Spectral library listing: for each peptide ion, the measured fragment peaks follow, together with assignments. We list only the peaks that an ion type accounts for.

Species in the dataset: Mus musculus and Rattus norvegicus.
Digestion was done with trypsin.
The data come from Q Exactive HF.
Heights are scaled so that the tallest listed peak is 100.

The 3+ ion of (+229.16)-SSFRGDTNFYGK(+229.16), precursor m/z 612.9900
112.086 10 immonium R-NH3
120.080 100 immonium F
136.075 53 immonium Y
216.096 9 internal TN
230.169 96 whole tag
317.199 37 b1
354.204 9 b4 2+
404.232 41 b2
433.296 77 y2
440.227 62 b6 2+
523.303 17 a3
547.773 11 b8 2+
596.355 59 y3
606.985 14 p-H2O 3+
607.318 53 p-NH3 3+
690.371 15 b4-NH3
743.424 14 y4
862.420 15 b6-NH3
958.518 24 y6
Estimated probability: 0.99

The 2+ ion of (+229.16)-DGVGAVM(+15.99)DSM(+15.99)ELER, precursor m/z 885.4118
175.118 18 y1
230.168 23 whole tag
345.194 18 b1
402.216 6 b2
417.240 6 y3
473.290 8 a3
501.285 7 b3
558.305 7 b4
629.341 19 b5
700.412 8 a6
716.351 7 y6-CH4SO
728.409 10 b6
853.412 100 p-CH4SO 2+
Estimated probability: 0.99

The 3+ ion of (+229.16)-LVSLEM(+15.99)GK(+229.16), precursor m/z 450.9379
230.169 74 whole tag
243.132 1 internal LE
258.669 21 y3-CH4SO 2+
259.073 8 internal EM(+15.99)-H2O
277.083 4 internal EM(+15.99)
282.155 4 y3-NH3 2+
290.669 3 y3 2+
315.257 30 a1
343.252 61 b1
376.273 22 y1
414.324 8 a2
415.283 2 y2-H2O
429.606 16 p-CH4SO 3+
433.294 100 y2
442.319 47 b2
501.356 8 a3
511.341 34 b3-H2O
516.331 31 y3-CH4SO
529.352 82 b3
580.329 17 y3
614.441 9 a4
624.425 12 b4-H2O
642.435 36 b4
645.375 6 y4-CH4SO
691.361 4 y4-H2O
709.374 3 y4
743.482 6 a5
771.476 24 b5
Estimated probability: 0.99

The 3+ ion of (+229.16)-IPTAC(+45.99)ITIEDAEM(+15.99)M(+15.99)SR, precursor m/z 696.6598
158.092 13 y1-NH3
175.118 31 y1
187.143 25 internal IT-CO
197.127 8 internal IT-H2O
215.138 14 internal IT
230.169 100 whole tag
245.123 6 y2-NH3
262.149 15 y2
315.257 47 a1
343.252 82 b1
409.184 6 y3
492.221 9 y4-CH4SO
523.341 12 b3-H2O
541.351 19 b3
556.218 8 y4
584.394 12 a4
612.388 64 b4
621.263 10 y5-CH4SO
685.260 10 y5
692.299 16 y6-CH4SO
733.388 8 a5
756.298 15 y6
761.384 85 b5
807.326 21 y7-CH4SO
846.469 5 a6
871.322 17 y7
874.467 21 b6
936.368 31 y8-CH4SO
957.504 28 b7-H2O
975.514 22 b7
1000.365 25 y8
1049.450 10 y9-CH4SO
1113.447 6 y9
1150.501 9 y10-CH4SO
Estimated probability: 0.99